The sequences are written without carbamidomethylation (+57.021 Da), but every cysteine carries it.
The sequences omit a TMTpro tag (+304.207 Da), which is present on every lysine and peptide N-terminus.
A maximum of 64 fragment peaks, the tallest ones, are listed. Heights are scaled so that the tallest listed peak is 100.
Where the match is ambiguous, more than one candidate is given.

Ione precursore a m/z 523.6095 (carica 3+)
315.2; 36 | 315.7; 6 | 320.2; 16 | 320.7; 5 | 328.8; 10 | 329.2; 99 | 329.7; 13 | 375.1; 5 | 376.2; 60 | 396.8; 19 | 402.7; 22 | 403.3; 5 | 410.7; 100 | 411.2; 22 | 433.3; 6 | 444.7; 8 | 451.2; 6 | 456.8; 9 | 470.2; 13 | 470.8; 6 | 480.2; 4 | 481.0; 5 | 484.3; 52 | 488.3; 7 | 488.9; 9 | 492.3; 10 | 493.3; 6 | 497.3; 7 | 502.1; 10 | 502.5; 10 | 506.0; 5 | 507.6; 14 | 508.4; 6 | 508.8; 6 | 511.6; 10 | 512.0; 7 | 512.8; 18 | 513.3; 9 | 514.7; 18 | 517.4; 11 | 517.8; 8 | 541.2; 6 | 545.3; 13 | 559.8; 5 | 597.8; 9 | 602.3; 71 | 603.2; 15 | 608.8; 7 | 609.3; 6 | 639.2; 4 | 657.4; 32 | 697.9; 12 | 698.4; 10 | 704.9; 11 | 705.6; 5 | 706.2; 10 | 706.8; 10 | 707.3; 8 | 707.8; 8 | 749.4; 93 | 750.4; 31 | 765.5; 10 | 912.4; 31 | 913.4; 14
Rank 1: AGSHYFGGLAER
How sure: 99%
PTMs: only the fixed ones
Elemental formula: C64[13C]7H106N18[15N]2O20
Monoisotopic mass: 1567.8068 Da
Error: -0.1 ppm
Backbone bonds with an ion: 8 of 11
Protein: Uncharacterized protein Q1 colocalized with Q (KY5_6201c, A0A291QHM5)
Neutral mass: 1567.807 Da
Order not shown by the fragments: S3-H4, L9-E11
Assignments:
  329.2 b4^2
  376.2 b1
  410.7 b5^2
  433.3 b2
  456.8 y8^2
  484.3 b6^2
  488.3 y4
  492.3 a3
  512.8 b7^2
  517.8 prec-18^3
  541.2 b8^2
  545.3 y5
  559.8 y10-18^2
  597.8 b9^2 or y11^2
  602.3 y6
  603.2 y6 iso1
  657.4 b4
  697.9 b11^2
  749.4 y7
  750.4 y7 iso1
  912.4 y8
  913.4 y8 iso1

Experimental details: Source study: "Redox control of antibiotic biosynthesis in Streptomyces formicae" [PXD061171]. The sample material stems from Streptomyces formicae. Sample conditions: material: whole-cell biomass; medium: SFM agar; time: 5 days growth. The peptides come from proteins digested with trypsin. These are CID spectra acquired on Orbitrap Eclipse. Fragment m/z values are accurate only to about 0.5.